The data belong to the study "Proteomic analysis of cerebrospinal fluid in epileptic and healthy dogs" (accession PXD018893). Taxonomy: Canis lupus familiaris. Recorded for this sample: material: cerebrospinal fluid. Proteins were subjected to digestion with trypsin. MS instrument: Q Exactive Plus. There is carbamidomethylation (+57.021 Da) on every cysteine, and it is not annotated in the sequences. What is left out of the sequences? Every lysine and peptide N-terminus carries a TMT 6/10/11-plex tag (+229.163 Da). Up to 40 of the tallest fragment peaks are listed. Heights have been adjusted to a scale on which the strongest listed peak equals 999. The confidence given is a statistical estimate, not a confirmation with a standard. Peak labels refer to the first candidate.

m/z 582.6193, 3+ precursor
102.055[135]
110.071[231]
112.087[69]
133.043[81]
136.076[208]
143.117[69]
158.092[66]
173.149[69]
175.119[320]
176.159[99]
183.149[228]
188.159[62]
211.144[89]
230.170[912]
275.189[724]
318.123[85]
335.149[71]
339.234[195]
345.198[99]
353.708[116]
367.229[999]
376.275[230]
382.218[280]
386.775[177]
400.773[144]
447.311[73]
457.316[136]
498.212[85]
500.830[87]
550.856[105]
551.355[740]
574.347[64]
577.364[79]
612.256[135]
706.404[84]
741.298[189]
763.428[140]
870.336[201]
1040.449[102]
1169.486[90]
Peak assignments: 175.119 = y1, 335.149 = y2, 498.212 = y3, 612.256 = y4, 741.298 = y5, 870.336 = y6, 1040.449 = y8, 1169.486 = y9, 367.229 = b1, 577.364 = b3, 706.404 = b4, 353.708 = b4^2+, 763.428 = b5, 382.218 = b5^2+, 158.092 = y1-17, 318.123 = y2-17, 339.234 = a1, 183.149 = int PL-28, 211.144 = int PL, 102.055 = Imm-E, 110.071 = Imm-H, 112.087 = Imm-R-17, 133.043 = Imm-C(cam), 136.076 = Imm-Y, 230.170 = cleaved tag
Sequence: HPLEGLEENYCR
Conf.: 0.99
Close rivals: none found
Mods: only the fixed ones
Formula: C72[13C]4H117N20[15N]O24S
Monoisotopic mass: 1744.8406 Da
Error: -2.6 ppm
Cleavages seen: 10 of 11
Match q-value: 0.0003
Residues the ladder does not order: P2-L3